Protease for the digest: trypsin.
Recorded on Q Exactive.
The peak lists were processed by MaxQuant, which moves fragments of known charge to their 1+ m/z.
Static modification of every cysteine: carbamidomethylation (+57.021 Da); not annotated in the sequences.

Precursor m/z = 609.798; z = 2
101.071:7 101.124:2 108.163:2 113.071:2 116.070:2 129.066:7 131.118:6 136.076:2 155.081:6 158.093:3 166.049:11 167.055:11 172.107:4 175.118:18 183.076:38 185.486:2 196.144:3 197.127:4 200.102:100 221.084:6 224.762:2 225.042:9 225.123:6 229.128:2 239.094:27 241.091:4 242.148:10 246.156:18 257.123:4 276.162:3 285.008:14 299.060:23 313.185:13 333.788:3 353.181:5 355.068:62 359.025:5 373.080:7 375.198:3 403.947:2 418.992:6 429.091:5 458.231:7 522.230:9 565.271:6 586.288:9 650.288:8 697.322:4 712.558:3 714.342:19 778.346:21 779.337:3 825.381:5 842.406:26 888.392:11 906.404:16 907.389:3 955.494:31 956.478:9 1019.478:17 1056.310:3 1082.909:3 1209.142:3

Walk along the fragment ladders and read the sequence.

The precursor at m/z 609.798, charge 2+, has a neutral mass of 1217.581 Da.

y-ion series, C-terminus onward, starting at 19.018 (water plus a proton):
y1 175.118: +156.100 = R
y2 246.156: +71.038 = A
y3 375.198: +129.042 = E
y4 522.230: +147.032 = M(+15.99)
y5 650.288: +128.058 = Q
y6 778.346: +128.058 = Q
y7 906.404: +128.058 = Q
y8 1019.478: +113.074 = L/I
From the final y ion to the whole peptide (MH+): 199.11 = a gap, perhaps A + Q

Series: b; read from: N-terminus; start: a proton (1.007):
b2 200.102: +199.095 = a gap, perhaps A + Q
b3 313.185: +113.083 = L/I

Partial sequence: <gap 199.095>LQQQM[Oxidation]EAR. L is written for L/I.

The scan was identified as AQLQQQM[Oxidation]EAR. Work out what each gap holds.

AQ weighs 199.096, for the gap of 199.095.
Whole peptide: calculated 1217.582 Da, measured 1217.581.

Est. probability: 99%
Fragment assignments:
101.071: imm Q
158.093: y1-NH3
172.107: a2
175.118: y1
183.076: b2-NH3
200.102: b2
229.128: y2-NH3
242.148: internal QL
246.156: y2
257.123: internal QQ
313.185: b3
375.198: y3
458.231: y4-CH4SO
522.230: y4
565.271: y9-H2O^2+
586.288: y5-CH4SO
650.288: y5
778.346: y6
842.406: y7-CH4SO
888.392: y7-H2O
906.404: y7
955.494: y8-CH4SO
1019.478: y8